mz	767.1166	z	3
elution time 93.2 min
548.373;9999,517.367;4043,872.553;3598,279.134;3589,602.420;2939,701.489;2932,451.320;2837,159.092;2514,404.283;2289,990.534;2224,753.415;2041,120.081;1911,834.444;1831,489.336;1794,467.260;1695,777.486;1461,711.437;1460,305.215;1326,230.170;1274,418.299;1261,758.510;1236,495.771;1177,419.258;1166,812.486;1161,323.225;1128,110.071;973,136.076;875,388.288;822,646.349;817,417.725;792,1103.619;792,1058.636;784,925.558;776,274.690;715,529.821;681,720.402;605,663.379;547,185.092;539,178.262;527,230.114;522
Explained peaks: {"y1 +K(tmtpro)": 451.320, "y2 +P": 548.373, "y2(2+)": 274.690, "y3 +Y": 711.437, "y4 +T": 812.486, "b1 +(tmtpro)-L": 418.299, "b2 +A": 489.336, "b3 +L": 602.420, "b4 +V": 701.489, "b5 +G": 758.510, "b6 +N": 872.553, "b7 +W": 1058.636, "Imm-Y": 136.076, "Imm-W": 159.092, "whole tag": 305.215}
Top candidate: (tmtpro)-LALVGNWGTTGLTYPK(tmtpro) (prob. 0.99)
PTMs: a TMTpro tag on the N-terminus and a TMTpro tag on K16
Matched intensity: 51%
Backbone bonds with an ion: 11 of 15
Source protein: Dysferlin (Dysf, Q9ESD7)
Taxon: Mus musculus
Order not shown by the fragments: G8-L12

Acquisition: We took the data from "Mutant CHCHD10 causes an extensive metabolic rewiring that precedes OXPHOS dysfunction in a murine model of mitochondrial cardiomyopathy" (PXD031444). Species sampled: Mus musculus. Sample conditions: material: heart. Enzyme used for proteolysis: trypsin. Instrument and fragmentation method: Orbitrap Fusion Lumos, HCD.